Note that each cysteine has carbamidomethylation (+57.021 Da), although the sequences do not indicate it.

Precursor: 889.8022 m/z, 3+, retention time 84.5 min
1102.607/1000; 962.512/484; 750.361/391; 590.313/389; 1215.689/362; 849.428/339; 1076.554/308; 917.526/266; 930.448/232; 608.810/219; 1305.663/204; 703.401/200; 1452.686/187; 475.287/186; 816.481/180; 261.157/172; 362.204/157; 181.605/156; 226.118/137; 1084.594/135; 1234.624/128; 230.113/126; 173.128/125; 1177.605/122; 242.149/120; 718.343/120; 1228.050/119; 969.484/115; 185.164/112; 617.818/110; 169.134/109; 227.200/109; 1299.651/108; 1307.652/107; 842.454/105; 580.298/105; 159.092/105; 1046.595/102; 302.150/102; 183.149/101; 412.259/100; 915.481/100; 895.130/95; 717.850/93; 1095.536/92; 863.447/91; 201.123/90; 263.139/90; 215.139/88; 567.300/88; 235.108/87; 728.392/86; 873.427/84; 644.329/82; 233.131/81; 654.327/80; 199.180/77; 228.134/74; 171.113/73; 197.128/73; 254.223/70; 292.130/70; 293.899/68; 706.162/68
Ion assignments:
261.157,y2+
362.204,y3+
181.605,y3++
475.287,y4+
590.313,y5+
703.401,y6+
816.481,y7+
917.526,y8+
1102.607,y10+
1215.689,y11+
750.361,b6+
849.428,b7+
962.512,b8+
1076.554,b9+
1177.605,b10+
1234.624,b11+
617.818,b11++
1305.663,b12+
1452.686,b13+
1084.594,y10-H2O+
580.298,b10-H2O++
608.810,b11-H2O++
644.329,b12-H2O++
717.850,b13-H2O++
718.343,b13-NH3++
171.113,int(IG)
197.128,int(TL-H2O)
215.139,int(TL)
228.134,int(LN)
230.113,int(QT)
235.108,int(YA)
Matches:
- RYAMLDVLNTGAM[+15.9949]IGQTLIDLTNK (99%)
Modifications: oxidation on M13 | Error: +2.9 ppm | Matched intensity: 66% | Backbone bonds with an ion: 16 of 23 | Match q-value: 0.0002 | Precursor neutral mass: 2666.385 Da

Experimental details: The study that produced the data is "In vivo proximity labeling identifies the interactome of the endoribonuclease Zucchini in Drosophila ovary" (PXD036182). Sample: Drosophila melanogaster. Ovaries lysed in SDS, acetone precipitated, urea denatured, reduced, alkylated, trypsin digested; biotinylated peptides enriched on streptavidin beads and eluted with acetonitrile/TFA; label-free LC-MS/MS on Orbitrap Eclipse. Experimental condition: material: ovary; genotype: transgenic Zucchini-TurboID; treatment: bait: Zucchini-TurboID; extract: streptavidin-enriched biotinylated peptides. Peptides were produced with trypsin as the protease. Run on Orbitrap Eclipse, fragmented with HCD.